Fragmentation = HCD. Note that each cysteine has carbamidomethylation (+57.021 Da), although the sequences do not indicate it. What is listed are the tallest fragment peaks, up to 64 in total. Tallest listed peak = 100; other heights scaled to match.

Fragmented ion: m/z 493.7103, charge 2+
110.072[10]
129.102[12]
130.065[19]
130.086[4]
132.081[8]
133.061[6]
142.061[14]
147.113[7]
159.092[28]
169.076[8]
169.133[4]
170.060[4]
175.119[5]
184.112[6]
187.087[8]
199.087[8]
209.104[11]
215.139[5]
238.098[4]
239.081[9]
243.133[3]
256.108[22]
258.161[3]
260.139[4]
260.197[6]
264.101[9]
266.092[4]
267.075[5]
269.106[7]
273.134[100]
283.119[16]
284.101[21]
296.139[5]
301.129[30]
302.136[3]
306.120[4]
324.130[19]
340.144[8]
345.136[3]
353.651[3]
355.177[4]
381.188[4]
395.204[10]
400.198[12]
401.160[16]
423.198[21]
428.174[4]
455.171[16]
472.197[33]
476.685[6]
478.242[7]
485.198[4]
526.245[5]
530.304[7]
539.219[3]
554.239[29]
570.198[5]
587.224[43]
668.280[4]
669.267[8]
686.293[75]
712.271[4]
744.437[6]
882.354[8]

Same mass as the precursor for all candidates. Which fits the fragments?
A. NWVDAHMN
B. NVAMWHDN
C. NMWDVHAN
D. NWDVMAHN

NWVDAHMN, candidate A. Ion types: b and y; matched: 8 for A, 1 for B, 1 for C and 4 for D.

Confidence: 99%
Ions assigned: y1 (133.06); y2 (264.10); y3 (401.16); y4 (472.20); y5 (587.22); y6 (686.29); b2 (301.13); b3 (400.20); y4-NH3 (455.17); y5-NH3 (570.20); y6-H2O (668.28); y6-NH3 (669.27); y7-NH3²⁺ (428.17); b2-H2O (283.12); b2-NH3 (284.10); b6-NH3²⁺ (353.65); a2 (273.13); parent-NH3²⁺ (485.20); internal AH (209.10); internal HM (269.11); internal DAH (324.13); internal AHM (340.14); internal VDAH (423.20); imm. H (110.07); imm. W (159.09)